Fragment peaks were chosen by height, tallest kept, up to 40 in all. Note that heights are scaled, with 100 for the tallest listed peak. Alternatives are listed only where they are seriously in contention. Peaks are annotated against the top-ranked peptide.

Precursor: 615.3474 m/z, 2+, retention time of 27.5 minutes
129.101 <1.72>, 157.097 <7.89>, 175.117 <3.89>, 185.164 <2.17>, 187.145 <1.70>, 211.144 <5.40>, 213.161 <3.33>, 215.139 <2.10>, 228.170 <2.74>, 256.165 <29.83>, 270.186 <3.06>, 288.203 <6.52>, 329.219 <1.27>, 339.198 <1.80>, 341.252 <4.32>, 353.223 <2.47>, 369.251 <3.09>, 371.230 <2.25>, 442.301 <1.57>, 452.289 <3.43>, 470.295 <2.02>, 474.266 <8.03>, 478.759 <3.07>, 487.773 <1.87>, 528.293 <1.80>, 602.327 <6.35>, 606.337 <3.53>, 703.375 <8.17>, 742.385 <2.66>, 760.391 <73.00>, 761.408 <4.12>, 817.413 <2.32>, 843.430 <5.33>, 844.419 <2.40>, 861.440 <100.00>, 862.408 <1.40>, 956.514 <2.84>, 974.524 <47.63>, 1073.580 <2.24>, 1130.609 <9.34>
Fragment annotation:
a2 129.10
b2 157.10
y1 175.12
int(VL-CO) 185.16
int(LT-CO) 187.15
int(VL) 213.16
int(LT) 215.14
a3 228.17
b3 256.17
y2 288.20
a4 341.25
b4 369.25
int(GVLT) 371.23
a5 442.30
b5-H2O 452.29
b5 470.30
y4 474.27
y9-H2O²⁺ 478.76
y9²⁺ 487.77
y10-H2O²⁺ 528.29
y5 602.33
p-H2O²⁺ 606.34
y6 703.38
y7-H2O 742.39
y7 760.39
y8-H2O 843.43
y8-NH3 844.42
y8 861.44
y9-H2O 956.51
y9 974.52
y10 1073.58
y11 1130.61
Best hit: VGVLTGTQGEIR
Match confidence: confident
Could also be: none found
Elemental formula: C52H92N16O18; Monoisotopic mass: 1228.6776 Da; Precursor mass error: +2.2 ppm; Backbone bonds with an ion: 10 of 11; Neutral mass: 1228.680 Da; Stretches of unproven order: G9-E10

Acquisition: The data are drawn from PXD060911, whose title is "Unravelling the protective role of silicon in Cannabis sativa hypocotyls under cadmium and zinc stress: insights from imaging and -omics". Organism of origin: Cannabis sativa. The study asks how cadmium and zinc stress affect bast fibre formation in young hemp hypocotyls, and whether silicon protects against them. Plants were grown as control, silicon alone, cadmium, cadmium plus silicon, zinc, and zinc plus silicon, with 4 biological replicates each. Hypocotyl cell wall proteins were extracted in fractions and analysed by proteomics alongside microscopy. Recorded for this sample: material: hypocotyl; treatment: cadmium + silicon. Enzymatic digestion was performed using trypsin. The peptide ions were fragmented by CID; the mass spectrometer was TripleTOF 6600.